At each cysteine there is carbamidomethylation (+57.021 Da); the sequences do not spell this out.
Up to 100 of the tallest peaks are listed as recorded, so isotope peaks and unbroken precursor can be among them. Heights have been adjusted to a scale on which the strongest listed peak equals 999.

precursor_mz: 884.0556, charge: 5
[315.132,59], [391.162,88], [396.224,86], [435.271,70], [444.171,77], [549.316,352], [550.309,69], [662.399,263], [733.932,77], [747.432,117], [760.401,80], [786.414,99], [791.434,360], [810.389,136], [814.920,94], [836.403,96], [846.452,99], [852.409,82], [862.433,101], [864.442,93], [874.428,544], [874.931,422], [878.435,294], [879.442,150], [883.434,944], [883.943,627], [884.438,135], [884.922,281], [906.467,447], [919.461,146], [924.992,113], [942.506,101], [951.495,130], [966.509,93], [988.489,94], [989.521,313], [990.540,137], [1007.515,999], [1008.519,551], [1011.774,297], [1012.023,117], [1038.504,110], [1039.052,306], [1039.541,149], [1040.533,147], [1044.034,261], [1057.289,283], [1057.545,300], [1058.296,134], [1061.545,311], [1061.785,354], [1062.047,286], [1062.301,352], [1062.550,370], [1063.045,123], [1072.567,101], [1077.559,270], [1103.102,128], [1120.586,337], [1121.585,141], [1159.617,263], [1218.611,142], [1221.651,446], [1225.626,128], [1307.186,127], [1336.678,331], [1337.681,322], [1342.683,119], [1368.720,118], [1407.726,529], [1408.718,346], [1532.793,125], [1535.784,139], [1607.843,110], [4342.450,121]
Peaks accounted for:
435.271	y3 +FLR
549.316	y4 +N
662.399	y5 +I
791.434	y6 +E
396.224	y6 2+
906.467	y7 +D
1007.515	y8 +T
1120.586	y9 +L
1221.651	y10 +T
1336.678	y11 +D
1407.726	y12 +A
1535.784	y13 +K
924.992	y16 2+ +LQ(+0.98)A
989.521	y17 2+ +E
1039.052	y18 2+ +V
1103.102	y19 2+ +K
1225.626	y21 2+ +MN
1307.186	y22 2+ +Y
1342.683	y23 2+ +A
315.132	int AEN
391.162	int NEF
444.171	int AENE
1008.519	y8 M+1
1121.585	y9 M+1
1337.681	y11 M+1
1408.718	y12 M+1
Assignment: TAAENEFVTLKKDVDAAYMNKVELQ(+0.98)AKADTLTDEINFLR
How sure: high
Could also be: -
Share of listed intensity explained: 42% | Measured neutral mass: 4415.242 Da | Stretches of unproven order: T1-A16, M19-N20, L24-A26, F37-R39

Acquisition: Material from Homo sapiens was analysed. Sample conditions: material: urine; method: MStern blot, Q Exactive, 75 min gradient, DDA. The digesting enzyme was trypsin. Fragmentation | HCD.